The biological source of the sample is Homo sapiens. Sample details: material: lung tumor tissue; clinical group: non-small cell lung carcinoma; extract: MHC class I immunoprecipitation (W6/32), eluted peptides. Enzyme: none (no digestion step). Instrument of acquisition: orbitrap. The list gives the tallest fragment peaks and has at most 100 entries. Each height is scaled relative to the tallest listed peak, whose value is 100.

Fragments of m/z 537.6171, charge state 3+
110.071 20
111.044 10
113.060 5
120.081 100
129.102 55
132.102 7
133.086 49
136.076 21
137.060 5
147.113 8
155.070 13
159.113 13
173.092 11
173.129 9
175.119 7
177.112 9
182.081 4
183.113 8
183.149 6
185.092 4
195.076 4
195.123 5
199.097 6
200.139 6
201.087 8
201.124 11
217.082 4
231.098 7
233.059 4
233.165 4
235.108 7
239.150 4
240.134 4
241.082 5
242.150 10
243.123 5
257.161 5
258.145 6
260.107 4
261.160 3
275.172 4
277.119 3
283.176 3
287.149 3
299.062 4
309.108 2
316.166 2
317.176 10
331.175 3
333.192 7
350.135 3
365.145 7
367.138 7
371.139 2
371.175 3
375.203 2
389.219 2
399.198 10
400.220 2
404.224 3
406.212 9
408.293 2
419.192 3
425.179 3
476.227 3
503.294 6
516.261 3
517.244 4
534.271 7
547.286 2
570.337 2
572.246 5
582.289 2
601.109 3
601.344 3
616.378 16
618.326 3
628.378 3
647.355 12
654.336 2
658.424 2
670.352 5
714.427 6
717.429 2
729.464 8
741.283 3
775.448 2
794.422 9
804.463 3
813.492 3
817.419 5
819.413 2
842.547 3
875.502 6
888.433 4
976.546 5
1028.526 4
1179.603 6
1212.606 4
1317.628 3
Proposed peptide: AQAKPSSFFLQMQK
Confidence in the match: 99%
Alternative assignments: none close
PTMs: none | Source protein: Cordon-bleu protein-like 1 (COBLL1, Q53SF7) | Protein positions: 860-873 | Species: Homo sapiens | Observed mass: 1609.829 Da | Residues the ladder does not order: A1-K4, P5-S6
Explained peaks: 120.081 = immonium F | 129.102 = y(1)-H2O | 647.355 = y(5) | 406.212 = y(3) | 794.422 = y(6) | 147.113 = y(1) | 534.271 = y(4) | 258.145 = y(2)-NH3 | 257.161 = y(2)-H2O | 817.419 = b(8) | 670.352 = b(7) | 1212.606 = y(10) | 517.244 = y(4)-NH3 | 275.172 = y(2) | 240.134 = b(5)-NH3++ | 1028.526 = y(8) | 516.261 = y(4)-H2O | 419.192 = internal-PSSF | 389.219 = internal-FLQ | 400.220 = internal-KPSS
Likely also present: VTASTGLLWK (2+), giving 201.124 = b(2) | 333.192 = y(2) | 616.378 = y(5) | 717.429 = y(6) | 804.463 = y(7) | 875.502 = y(8) | 976.546 = y(9)